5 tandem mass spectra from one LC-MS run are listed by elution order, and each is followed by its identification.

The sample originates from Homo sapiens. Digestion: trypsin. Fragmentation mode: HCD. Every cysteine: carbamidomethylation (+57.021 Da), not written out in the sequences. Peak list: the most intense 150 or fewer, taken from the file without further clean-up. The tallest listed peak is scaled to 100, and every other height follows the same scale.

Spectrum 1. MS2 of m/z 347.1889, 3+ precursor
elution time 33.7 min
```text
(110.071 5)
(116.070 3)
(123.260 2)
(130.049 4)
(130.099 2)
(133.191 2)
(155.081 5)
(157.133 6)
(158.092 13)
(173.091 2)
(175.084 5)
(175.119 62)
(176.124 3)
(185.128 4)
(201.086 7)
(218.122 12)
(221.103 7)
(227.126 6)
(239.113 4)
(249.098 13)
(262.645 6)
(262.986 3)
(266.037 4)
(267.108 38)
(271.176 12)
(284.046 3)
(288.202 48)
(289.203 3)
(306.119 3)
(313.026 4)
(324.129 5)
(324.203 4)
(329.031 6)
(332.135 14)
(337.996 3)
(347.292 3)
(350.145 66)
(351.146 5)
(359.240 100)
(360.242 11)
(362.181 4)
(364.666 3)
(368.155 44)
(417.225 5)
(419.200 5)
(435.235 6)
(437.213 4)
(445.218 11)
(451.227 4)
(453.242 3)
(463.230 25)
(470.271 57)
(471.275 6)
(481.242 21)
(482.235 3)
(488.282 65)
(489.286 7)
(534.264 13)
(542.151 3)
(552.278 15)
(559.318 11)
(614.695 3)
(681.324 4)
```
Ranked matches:
  EHTLAEALR, probability 0.99
Formula: C44H74N14O15
Calculated mass: 1038.5458 Da
Bonds covered: 7 of 8
Precursor neutral mass: 1038.545 Da
Ion assignments: imm. H at 110.07, int. LA-CO at 157.13, y1-NH3 at 158.09, int. AE-CO at 173.09, y1 at 175.12, y1 13C at 176.12, int. LA at 185.13, int. AE at 201.09, a2 at 239.11, b2-H2O at 249.10, b2 at 267.11, y2-NH3 at 271.18, y2 at 288.20, y2 13C at 289.20, b3-H2O at 350.15, b3-H2O 13C at 351.15, y3 at 359.24, y3 13C at 360.24, b3 at 368.16, a4 at 453.24, b4-H2O at 463.23, y4-H2O at 470.27, y4-H2O 13C at 471.28, b4 at 481.24, y4 at 488.28, y4 13C at 489.29, b5-H2O at 534.26, b5 at 552.28, y5 at 559.32, b6 at 681.32

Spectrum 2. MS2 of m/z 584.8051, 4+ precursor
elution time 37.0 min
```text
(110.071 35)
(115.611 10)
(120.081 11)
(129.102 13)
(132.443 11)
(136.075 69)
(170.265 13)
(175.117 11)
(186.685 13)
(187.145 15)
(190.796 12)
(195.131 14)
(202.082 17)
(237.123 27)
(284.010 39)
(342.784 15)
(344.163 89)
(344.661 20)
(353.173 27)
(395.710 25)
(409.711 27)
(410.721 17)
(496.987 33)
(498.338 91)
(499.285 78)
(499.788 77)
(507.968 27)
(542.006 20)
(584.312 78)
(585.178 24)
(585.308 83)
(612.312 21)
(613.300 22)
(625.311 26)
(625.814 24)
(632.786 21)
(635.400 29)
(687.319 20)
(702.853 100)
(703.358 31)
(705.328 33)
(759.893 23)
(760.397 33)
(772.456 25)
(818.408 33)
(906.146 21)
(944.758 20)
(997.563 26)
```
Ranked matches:
  HLEHSTIIYEDPQHHPLLR isolated at M+1, probability 0.90
Formula: C105H159N31O30
Calculated mass: 2334.1869 Da
Bonds covered: 9 of 18
Precursor neutral mass: 2335.191 Da (M+1 peak)
Ion assignments: imm. H at 110.07, imm. Y at 136.08, y1 at 175.12, b6-H2O++ at 344.16, b6-H2O++ 13C at 344.66, b6++ at 353.17, b7++ at 409.71, y4 at 498.34, y8++ at 499.29, y8++ 13C at 499.79, b10++ at 612.31, b15+++ at 613.30, y5 at 635.40, b6-H2O at 687.32, y11++ at 702.85, y11++ 13C at 703.36, b6 at 705.33, y6 at 772.46, b7 at 818.41, y8 at 997.56

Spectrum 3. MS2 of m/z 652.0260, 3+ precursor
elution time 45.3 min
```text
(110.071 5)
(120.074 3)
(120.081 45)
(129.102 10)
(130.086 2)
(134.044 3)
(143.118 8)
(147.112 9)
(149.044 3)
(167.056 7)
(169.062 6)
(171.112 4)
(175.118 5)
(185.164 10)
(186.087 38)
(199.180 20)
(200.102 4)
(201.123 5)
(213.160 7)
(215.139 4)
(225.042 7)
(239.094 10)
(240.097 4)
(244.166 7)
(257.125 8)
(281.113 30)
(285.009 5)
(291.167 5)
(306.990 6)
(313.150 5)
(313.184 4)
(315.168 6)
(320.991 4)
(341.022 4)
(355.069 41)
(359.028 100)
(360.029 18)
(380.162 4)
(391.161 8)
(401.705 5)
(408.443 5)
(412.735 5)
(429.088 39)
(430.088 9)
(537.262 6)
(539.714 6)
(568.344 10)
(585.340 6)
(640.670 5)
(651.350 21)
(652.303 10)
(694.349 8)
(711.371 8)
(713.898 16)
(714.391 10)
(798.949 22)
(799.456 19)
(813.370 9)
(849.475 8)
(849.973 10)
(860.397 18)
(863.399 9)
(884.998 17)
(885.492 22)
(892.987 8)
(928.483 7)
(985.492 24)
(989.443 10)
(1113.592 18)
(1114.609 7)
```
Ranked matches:
  ANATGISLIKGVDEGPNGLK, probability 0.90
Formula: C84H144N24O29
Calculated mass: 1953.0531 Da
Bonds covered: 9 of 19
Precursor neutral mass: 1953.056 Da
Ion assignments: y1-H2O at 129.10, y1-NH3 at 130.09, y1 at 147.11, b2-NH3 at 169.06, b2 at 186.09, b3 at 257.13, y6 at 585.34, b8-NH3 at 711.37, y14++ at 713.90, y16++ at 798.95, y16++ 13C at 799.46, y17++ at 849.48, y17++ 13C at 849.97, y18++ at 885.00, y18++ 13C at 885.49, y9 at 928.48, y10 at 985.49, y11 at 1113.59

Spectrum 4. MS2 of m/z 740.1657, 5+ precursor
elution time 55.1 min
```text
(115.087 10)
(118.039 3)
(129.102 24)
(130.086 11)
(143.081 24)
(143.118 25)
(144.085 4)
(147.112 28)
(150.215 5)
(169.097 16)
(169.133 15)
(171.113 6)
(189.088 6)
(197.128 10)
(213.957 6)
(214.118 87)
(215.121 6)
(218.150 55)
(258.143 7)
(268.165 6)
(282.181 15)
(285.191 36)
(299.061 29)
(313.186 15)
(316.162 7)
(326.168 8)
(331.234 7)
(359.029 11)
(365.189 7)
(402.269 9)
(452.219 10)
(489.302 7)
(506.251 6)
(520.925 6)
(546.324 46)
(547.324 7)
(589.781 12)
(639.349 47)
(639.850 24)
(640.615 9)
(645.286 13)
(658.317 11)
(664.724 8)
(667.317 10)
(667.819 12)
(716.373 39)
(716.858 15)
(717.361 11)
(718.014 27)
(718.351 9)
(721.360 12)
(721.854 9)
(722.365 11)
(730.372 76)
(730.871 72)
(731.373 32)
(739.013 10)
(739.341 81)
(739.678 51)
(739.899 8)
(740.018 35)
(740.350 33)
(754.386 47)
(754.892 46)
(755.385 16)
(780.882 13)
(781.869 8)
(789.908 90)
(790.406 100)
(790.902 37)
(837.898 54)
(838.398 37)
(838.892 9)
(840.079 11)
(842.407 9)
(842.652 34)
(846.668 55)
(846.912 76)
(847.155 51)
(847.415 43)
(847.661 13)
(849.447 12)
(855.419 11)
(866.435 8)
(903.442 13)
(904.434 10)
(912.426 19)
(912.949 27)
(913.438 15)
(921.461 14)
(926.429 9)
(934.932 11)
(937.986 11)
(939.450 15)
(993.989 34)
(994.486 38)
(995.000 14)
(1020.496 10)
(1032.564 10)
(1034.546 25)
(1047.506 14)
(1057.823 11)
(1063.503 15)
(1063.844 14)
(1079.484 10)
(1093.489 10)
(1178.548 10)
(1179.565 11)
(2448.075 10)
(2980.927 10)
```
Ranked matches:
  AAAVPVEFQEHHLSEVQNMASEEKLEQVLSSMK isolated at M+1, probability 0.90
Formula: C159H255N43O54S2
Calculated mass: 3694.7971 Da
Bonds covered: 13 of 32
Precursor neutral mass: 3695.792 Da (M+1 peak)
Ion assignments: a2 at 115.09, y1-H2O at 129.10, y1-NH3 at 130.09, b2 at 143.08, b2 13C at 144.09, y1 at 147.11, b3 at 214.12, b3 13C at 215.12, int. AVP at 268.17, a4 at 285.19, b4 at 313.19, int. PVE at 326.17, y3 at 365.19, y4 at 452.22, b14+++ at 506.25, y13++ at 754.39, y13++ 13C at 754.89, y14++ at 789.91, y14++ 13C at 790.41, y14++ 13C2 at 790.90, y15-NH3++ at 846.91, y15-NH3++ 13C at 847.42, y15++ at 855.42, y16-H2O++ at 903.44, y8-NH3 at 904.43, y8 at 921.46, b18++ at 993.99, b18++ 13C at 994.49, y9 at 1034.55, b11 at 1179.57

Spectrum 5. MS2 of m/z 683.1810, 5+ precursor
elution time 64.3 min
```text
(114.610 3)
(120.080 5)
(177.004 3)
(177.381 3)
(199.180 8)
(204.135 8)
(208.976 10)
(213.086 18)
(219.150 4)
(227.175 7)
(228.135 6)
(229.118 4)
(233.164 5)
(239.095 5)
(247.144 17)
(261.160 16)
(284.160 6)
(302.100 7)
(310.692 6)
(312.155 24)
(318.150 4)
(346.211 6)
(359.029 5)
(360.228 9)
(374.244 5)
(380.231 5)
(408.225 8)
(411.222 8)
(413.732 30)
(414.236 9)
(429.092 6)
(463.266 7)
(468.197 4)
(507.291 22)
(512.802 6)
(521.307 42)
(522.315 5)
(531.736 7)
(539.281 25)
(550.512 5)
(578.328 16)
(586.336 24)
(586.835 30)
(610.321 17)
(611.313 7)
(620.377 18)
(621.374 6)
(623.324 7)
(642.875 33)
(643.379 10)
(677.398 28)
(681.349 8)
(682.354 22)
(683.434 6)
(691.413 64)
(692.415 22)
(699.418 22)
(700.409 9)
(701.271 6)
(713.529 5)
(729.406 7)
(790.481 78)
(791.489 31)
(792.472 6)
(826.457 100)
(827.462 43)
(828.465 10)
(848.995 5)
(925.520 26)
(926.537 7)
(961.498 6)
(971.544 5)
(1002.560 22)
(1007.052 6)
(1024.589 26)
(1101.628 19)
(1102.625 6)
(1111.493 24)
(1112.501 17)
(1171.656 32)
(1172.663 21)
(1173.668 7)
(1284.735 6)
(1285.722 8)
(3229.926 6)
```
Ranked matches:
  LPPNVVAVPDVVQAAEDADILIFVVPHQFIGK isolated at M+1, probability 0.90
Formula: C160H252N38O44
Calculated mass: 3409.8650 Da
Bonds covered: 15 of 31
Precursor neutral mass: 3410.869 Da (M+1 peak)
Ion assignments: imm. F at 120.08, int. IL-CO at 199.18, y2 at 204.14, int. PD at 213.09, int. FV-CO at 219.15, int. IL at 227.18, int. VQ at 228.14, int. DI at 229.12, int. IF-CO at 233.16, int. FV at 247.14, int. IF at 261.16, int. DAD at 302.10, int. VPD at 312.16, int. FVV at 346.21, int. IFV at 360.23, int. LIF at 374.24, int. PPNV at 408.23, int. VPDV at 411.22, y7++ at 413.73, y7++ 13C at 414.24, y8++ at 463.27, int. PPNVV at 507.29, y9++ at 512.80, b5 at 521.31, b5 13C at 522.32, int. PDVVQ at 539.28, int. PPNVVA at 578.33, y10++ at 586.34, y10++ 13C at 586.84, int. PDVVQA at 610.32, b6 at 620.38, y11++ at 642.88, y11++ 13C at 643.38, b7 at 691.41, b7 13C at 692.42, y12++ at 699.42, y6 at 729.41, b8 at 790.48, b8 13C at 791.49, y7 at 826.46, y7 13C at 827.46, y7 13C2 at 828.47, y15++ at 849.00, y8 at 925.52, b10 at 1002.56, y9 at 1024.59, b11 at 1101.63, b11 13C at 1102.63, y10 at 1171.66, y10 13C at 1172.66, y10 13C2 at 1173.67, y11 at 1284.74